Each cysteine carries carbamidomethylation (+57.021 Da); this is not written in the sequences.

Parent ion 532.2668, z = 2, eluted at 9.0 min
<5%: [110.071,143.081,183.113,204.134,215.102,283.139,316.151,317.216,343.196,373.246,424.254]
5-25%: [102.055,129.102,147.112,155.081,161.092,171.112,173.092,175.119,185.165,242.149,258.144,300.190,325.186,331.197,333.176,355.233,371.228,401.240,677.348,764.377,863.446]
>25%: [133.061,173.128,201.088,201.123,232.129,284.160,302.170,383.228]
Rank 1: AEVSSGTDIGK
Conf.: high, 99%
Lower-ranked matches: none in contention
Chemical formula: C43H74N12O19; Precursor error: -0.3 ppm; Bond coverage: 6 of 10; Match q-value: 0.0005; Residues whose order the peaks leave open: A1-E2, S5-D8
Annotation: 147.112 -> y1, 204.134 -> y2, 317.216 -> y3, 677.348 -> y7, 764.377 -> y8, 863.446 -> y9, 201.088 -> b2, 129.102 -> y1-H2O, 300.190 -> y3-NH3, 258.144 -> y5-H2O^2+, 173.092 -> a2, 102.055 -> imm(E)

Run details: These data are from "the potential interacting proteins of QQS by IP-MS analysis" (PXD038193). Biological source: Arabidopsis thaliana. Conditions of this sample: material: anthers; time: flower stage 12-15; genotype: QQS overexpression (35S:QQS-Flag); extract: anti-FLAG immunoprecipitation. For digestion, trypsin was used. Acquired on LTQ with HCD.